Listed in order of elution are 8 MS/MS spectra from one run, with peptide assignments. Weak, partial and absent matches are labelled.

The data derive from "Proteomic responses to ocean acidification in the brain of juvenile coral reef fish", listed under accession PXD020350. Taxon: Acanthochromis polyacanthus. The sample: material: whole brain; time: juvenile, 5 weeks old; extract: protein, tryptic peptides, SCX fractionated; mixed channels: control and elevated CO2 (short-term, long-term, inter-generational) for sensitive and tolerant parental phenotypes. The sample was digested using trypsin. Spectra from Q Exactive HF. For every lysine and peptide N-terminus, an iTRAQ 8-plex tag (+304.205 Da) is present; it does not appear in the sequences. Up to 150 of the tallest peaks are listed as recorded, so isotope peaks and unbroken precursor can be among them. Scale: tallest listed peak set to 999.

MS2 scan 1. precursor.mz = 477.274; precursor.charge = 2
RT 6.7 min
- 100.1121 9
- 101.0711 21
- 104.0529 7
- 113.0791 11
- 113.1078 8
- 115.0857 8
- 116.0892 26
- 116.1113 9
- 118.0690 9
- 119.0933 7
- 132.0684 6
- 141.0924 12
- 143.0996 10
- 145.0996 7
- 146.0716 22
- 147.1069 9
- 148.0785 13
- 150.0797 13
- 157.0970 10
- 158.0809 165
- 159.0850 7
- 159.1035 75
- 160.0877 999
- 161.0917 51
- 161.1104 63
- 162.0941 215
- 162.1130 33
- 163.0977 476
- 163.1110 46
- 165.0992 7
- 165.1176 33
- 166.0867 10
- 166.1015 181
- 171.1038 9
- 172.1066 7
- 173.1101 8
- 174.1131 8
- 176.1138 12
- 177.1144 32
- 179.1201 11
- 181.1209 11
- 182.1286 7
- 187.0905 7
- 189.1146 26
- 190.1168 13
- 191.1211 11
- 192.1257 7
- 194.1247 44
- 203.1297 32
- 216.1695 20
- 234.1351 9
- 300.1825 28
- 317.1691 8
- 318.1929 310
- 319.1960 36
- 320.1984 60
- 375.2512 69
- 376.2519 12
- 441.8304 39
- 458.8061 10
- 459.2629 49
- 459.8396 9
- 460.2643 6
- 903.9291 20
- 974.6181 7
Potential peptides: unidentified

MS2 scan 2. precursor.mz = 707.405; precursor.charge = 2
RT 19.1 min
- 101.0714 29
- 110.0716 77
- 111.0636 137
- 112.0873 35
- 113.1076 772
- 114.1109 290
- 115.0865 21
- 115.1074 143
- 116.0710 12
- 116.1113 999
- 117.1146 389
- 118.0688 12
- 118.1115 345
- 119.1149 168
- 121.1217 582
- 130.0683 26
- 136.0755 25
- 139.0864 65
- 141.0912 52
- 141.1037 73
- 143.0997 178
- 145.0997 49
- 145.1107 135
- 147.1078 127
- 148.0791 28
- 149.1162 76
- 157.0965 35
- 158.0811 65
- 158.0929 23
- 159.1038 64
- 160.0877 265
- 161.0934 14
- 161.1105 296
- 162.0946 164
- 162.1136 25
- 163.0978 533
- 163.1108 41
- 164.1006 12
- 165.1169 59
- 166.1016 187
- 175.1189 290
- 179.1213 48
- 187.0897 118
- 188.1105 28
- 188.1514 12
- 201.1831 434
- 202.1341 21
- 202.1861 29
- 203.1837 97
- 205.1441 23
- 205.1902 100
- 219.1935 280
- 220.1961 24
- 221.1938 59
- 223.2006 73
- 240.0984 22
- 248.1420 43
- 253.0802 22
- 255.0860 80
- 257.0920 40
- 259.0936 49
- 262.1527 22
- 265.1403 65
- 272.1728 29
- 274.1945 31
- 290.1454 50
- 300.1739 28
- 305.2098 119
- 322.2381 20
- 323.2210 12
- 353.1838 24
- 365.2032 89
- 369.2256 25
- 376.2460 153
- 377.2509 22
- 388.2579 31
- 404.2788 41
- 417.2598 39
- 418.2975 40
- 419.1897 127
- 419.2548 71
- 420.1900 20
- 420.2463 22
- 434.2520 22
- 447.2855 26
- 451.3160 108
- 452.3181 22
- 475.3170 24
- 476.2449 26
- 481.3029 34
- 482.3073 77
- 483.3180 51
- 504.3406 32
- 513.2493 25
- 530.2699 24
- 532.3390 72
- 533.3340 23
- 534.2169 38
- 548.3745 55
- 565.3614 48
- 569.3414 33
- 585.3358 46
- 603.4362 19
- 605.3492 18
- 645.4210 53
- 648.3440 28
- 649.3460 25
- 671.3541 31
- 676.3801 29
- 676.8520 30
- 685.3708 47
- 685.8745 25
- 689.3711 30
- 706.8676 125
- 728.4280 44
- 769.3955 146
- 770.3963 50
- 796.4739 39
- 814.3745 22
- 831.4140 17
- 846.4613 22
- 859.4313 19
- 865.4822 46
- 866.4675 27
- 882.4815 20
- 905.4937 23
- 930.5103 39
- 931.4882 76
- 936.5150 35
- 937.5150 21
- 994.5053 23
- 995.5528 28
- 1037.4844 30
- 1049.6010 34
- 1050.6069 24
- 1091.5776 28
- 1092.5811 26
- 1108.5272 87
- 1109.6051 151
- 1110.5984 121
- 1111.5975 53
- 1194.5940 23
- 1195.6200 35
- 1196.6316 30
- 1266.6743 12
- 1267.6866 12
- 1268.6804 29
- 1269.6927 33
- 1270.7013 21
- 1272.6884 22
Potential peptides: {"NLIPAAPGNSR": "45%", "something unlisted": "55%"}
Ion assignments: y1 = 175.1189, y2 = 262.1527, y5 = 530.2699, y8 = 769.3955, y9 = 882.4815, y10 = 995.5528, b1 = 419.2548, b2 = 532.3390, b3 = 645.4210, y1-17 = 158.0929, a2 = 504.3406, immonium R-17 = 112.0873, whole tag = 305.2098, tag reporter = 113.1076, tag reporter = 114.1109, tag reporter = 115.1074, tag reporter = 116.1113, tag reporter = 117.1146, tag reporter = 118.1115, tag reporter = 119.1149, tag reporter = 121.1217, y8 13C = 770.3963

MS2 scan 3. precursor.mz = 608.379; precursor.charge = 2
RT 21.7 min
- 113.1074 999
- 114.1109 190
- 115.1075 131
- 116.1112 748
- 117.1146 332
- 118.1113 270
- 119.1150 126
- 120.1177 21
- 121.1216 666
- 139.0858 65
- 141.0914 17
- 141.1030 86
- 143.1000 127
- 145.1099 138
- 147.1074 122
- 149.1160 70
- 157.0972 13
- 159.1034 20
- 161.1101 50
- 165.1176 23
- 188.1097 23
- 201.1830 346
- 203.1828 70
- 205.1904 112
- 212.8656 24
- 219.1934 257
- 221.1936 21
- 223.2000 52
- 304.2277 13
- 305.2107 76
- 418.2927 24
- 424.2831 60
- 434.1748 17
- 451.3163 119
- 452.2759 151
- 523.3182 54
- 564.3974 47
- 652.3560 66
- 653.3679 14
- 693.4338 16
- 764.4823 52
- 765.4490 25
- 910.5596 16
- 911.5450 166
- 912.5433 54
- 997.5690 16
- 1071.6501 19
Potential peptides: no reliable match

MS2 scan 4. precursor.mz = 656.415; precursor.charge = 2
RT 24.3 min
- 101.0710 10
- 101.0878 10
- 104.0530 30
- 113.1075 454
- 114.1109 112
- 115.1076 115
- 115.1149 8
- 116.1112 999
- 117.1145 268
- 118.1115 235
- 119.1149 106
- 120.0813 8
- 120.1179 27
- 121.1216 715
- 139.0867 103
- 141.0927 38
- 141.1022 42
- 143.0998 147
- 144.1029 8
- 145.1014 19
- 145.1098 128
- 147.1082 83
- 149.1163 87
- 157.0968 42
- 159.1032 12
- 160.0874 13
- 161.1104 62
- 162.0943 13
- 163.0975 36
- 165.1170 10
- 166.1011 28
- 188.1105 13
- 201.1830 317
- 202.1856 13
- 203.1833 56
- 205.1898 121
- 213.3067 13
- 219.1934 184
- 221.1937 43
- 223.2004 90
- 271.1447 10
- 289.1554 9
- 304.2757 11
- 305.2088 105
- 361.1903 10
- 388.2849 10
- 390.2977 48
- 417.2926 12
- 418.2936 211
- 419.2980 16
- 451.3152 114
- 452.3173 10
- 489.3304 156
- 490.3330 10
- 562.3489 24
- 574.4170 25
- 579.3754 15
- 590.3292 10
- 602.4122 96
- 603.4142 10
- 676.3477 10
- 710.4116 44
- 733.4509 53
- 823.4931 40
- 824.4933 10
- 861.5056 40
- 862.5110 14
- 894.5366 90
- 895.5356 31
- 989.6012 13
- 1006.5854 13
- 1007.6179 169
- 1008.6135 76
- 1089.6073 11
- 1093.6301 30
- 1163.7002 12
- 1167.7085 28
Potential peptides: unassigned

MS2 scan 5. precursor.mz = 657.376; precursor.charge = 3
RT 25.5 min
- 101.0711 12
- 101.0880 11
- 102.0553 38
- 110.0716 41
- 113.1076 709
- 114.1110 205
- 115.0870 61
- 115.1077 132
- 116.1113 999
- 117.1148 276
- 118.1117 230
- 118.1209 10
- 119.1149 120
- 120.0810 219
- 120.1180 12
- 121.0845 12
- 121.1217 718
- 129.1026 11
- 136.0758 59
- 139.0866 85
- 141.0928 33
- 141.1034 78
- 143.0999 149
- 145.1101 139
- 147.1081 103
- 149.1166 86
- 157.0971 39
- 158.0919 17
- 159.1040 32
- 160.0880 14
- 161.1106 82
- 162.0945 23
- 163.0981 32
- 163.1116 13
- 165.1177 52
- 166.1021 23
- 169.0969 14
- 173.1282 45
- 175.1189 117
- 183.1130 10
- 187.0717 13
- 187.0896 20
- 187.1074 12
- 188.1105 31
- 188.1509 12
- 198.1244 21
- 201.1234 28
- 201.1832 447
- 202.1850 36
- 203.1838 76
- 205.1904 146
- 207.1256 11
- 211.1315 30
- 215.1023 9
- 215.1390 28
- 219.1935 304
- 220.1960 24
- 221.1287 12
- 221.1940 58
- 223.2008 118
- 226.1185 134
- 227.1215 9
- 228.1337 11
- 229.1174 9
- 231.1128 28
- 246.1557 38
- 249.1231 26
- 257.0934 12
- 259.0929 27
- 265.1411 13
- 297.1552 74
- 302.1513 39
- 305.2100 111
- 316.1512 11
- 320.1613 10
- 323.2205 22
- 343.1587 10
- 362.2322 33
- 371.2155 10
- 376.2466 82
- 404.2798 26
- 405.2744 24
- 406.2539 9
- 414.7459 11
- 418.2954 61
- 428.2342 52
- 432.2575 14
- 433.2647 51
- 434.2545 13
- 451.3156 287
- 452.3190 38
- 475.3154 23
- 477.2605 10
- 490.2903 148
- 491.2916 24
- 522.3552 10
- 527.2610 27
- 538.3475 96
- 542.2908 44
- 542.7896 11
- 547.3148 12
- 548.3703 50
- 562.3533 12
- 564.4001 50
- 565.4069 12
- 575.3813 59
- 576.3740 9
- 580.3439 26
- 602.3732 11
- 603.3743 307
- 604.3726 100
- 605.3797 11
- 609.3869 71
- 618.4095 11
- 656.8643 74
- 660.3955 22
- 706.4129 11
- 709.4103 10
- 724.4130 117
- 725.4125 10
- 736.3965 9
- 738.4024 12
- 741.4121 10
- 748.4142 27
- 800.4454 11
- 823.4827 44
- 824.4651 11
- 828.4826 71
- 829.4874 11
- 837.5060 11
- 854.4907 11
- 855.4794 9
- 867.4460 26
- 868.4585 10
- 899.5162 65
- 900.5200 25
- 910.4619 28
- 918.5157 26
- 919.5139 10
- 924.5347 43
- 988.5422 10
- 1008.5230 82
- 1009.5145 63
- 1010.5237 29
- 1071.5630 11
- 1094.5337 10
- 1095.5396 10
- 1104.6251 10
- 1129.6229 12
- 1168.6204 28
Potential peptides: unassigned

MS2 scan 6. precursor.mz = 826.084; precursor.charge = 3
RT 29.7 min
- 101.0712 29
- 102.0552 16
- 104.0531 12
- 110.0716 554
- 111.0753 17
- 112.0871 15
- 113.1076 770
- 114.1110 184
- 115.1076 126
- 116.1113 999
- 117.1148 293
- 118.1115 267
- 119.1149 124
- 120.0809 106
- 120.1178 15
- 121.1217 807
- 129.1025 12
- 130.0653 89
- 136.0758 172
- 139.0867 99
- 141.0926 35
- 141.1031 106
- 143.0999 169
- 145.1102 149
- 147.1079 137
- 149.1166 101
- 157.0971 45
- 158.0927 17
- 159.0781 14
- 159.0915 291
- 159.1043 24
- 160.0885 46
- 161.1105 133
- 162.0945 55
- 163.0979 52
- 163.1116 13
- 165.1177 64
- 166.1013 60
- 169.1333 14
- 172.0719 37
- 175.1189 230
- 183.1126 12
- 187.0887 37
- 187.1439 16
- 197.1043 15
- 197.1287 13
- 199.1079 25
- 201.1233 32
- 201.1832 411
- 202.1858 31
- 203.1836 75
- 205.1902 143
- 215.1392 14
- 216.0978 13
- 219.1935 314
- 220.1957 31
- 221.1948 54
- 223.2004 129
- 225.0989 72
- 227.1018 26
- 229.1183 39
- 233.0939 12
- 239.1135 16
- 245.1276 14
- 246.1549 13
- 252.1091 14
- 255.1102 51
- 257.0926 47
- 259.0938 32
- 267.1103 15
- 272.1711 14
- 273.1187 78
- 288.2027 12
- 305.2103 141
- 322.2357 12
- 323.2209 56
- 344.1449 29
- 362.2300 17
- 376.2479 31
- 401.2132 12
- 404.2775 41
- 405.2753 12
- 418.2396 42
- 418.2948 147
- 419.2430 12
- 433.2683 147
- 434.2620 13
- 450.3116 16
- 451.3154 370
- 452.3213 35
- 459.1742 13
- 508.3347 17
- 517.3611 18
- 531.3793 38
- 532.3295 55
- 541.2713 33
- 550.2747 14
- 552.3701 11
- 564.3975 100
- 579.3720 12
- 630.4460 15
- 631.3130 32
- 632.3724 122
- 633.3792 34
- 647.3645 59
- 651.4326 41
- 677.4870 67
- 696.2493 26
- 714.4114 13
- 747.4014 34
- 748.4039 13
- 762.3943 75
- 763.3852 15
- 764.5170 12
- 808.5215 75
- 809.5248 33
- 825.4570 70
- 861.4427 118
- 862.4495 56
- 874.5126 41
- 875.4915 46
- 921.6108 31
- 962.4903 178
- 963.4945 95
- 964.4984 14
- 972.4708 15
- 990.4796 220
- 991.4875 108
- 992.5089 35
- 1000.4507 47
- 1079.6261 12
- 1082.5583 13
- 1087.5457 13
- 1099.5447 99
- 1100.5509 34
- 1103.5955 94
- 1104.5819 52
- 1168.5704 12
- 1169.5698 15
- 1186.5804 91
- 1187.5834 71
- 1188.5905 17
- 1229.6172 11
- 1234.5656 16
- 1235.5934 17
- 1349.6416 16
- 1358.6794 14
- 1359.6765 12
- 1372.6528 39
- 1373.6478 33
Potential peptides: not identified

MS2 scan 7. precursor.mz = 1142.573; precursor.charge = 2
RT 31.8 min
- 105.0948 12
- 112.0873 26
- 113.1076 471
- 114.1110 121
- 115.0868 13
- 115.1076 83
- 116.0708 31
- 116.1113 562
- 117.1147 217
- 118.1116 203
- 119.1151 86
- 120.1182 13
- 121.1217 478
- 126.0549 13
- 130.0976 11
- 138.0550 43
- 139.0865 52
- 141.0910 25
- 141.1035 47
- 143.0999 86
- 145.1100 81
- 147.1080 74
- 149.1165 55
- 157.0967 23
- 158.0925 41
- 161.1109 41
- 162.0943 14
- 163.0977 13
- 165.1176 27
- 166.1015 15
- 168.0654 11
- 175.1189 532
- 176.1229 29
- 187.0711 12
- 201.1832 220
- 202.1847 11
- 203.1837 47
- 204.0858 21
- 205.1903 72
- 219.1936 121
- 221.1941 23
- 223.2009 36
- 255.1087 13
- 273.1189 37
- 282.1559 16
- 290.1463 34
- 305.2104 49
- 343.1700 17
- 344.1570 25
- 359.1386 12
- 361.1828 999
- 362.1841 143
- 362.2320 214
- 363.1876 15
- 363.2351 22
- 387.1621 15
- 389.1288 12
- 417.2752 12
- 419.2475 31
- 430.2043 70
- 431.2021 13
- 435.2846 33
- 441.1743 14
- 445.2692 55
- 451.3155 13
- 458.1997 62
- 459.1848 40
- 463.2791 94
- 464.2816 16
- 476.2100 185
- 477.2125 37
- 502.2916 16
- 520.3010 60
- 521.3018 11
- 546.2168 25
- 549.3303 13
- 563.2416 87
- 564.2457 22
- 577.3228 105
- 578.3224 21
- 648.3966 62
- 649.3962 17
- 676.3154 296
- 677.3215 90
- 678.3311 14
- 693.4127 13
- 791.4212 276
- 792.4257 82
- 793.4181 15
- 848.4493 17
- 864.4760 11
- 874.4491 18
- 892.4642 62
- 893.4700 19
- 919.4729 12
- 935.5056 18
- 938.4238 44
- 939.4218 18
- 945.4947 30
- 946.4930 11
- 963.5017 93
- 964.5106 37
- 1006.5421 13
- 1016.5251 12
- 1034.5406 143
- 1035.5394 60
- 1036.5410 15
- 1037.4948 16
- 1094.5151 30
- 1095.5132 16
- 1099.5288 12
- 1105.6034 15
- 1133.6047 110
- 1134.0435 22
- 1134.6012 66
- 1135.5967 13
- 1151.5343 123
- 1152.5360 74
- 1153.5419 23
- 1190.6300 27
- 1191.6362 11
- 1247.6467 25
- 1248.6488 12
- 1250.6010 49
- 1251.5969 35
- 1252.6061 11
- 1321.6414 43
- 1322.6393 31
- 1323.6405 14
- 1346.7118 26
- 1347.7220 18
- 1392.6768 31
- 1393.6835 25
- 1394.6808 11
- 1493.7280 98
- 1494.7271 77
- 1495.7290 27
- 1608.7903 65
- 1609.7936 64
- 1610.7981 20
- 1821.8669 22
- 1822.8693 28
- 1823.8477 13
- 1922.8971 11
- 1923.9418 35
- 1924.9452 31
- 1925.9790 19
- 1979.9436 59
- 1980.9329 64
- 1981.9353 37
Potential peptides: unassigned

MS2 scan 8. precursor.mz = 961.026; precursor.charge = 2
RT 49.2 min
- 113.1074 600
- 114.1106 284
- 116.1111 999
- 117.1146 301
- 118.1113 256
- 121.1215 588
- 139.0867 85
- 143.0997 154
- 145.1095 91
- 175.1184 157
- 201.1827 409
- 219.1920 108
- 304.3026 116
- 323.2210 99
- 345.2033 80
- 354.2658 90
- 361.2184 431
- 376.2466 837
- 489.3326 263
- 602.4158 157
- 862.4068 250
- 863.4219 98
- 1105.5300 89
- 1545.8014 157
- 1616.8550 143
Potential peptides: none found